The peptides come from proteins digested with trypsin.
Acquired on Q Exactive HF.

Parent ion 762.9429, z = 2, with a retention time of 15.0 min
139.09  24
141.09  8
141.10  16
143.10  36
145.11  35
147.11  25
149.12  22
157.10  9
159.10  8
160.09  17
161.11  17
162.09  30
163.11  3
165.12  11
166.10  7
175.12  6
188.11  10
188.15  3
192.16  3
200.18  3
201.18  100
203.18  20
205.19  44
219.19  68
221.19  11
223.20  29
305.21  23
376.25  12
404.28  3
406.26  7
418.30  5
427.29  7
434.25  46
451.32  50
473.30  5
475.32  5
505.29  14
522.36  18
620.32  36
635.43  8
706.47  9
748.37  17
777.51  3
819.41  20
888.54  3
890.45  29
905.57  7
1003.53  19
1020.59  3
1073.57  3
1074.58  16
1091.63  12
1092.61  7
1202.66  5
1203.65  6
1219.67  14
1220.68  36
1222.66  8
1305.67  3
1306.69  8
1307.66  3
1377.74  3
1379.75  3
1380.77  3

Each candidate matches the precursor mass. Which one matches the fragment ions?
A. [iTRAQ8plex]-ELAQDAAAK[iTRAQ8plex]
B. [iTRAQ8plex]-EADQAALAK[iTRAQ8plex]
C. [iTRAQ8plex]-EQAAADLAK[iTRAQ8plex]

Option B, [iTRAQ8plex]-EADQAALAK[iTRAQ8plex].

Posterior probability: 99%
Marked peaks: 305.21: intact tag, 406.26: a1, 434.25: b1, 451.32: y1, 505.29: b2, 522.36: y2, 620.32: b3, 635.43: y3, 706.47: y4, 748.37: b4, 777.51: y5, 819.41: b5, 888.54: y6-NH3, 890.45: b6, 905.57: y6, 1003.53: b7, 1020.59: y7, 1074.58: b8, 1091.63: y8